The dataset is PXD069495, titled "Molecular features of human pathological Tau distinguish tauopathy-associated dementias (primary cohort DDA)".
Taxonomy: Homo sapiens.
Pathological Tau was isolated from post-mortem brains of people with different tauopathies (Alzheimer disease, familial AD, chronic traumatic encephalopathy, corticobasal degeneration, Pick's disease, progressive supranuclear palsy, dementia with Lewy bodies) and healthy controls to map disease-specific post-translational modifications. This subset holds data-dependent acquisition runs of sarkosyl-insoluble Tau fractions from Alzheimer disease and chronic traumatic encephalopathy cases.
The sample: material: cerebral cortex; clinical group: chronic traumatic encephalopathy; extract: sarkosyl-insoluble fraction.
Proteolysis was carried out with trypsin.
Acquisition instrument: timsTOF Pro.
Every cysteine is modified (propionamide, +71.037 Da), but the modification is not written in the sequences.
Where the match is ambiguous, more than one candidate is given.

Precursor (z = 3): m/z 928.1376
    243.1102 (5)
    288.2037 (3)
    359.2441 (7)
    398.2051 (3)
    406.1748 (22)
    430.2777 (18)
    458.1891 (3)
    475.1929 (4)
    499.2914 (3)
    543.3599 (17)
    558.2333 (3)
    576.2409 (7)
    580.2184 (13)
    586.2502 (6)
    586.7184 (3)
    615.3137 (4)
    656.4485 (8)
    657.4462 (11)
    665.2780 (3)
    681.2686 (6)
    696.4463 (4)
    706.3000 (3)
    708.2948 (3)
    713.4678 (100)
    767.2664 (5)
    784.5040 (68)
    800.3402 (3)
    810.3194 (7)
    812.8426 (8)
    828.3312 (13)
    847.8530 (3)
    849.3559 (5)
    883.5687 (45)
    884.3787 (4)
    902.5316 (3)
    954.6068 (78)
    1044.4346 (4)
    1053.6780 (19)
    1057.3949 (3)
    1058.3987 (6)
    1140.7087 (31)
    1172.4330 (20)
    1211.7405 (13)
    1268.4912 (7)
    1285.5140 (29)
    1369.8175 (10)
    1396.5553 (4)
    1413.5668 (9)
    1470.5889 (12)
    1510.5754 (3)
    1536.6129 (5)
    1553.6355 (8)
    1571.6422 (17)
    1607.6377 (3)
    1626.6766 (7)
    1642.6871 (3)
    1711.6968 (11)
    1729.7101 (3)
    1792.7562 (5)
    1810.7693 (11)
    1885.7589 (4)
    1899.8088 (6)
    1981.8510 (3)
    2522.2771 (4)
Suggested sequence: NQYCTFNDDIQGTASVAVAGLLAALR
Confidence: 99%
Mods: only the fixed ones; Formula: C120H192N34O40S; Share of listed intensity explained: 85%; Bonds covered: 22 of 25; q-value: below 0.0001; Protein's organism: Homo sapiens; Observed mass: 2781.391 Da
Annotated peaks:
- 243.1102: b2+
- 288.2037: y2+
- 359.2441: y3+
- 406.1748: b3+
- 430.2777: y4+
- 458.1891: int NDDI
- 543.3599: y5+
- 580.2184: b4+
- 656.4485: y6+
- 681.2686: b5+
- 696.4463: y7-NH3+
- 713.4678: y7+
- 784.5040: y8+
- 800.3402: a6+
- 810.3194: b6-H2O+
- 828.3312: b6+
- 883.5687: y9+
- 954.6068: y10+
- 1053.6780: y11+
- 1057.3949: b8+
- 1140.7087: y12+
- 1172.4330: b9+
- 1211.7405: y13+
- 1268.4912: b10-NH3+
- 1285.5140: b10+
- 1369.8175: y15+
- 1396.5553: b11-NH3+
- 1413.5668: b11+
- 1470.5889: b12+
- 1553.6355: b13-H2O+
- 1571.6422: b13+
- 1642.6871: b14+
- 1711.6968: b15-H2O+
- 1729.7101: b15+
- 1810.7693: b16-H2O+
- 1899.8088: b17+
- 1981.8510: b18-NH3+
- 2522.2771: y24-H2O+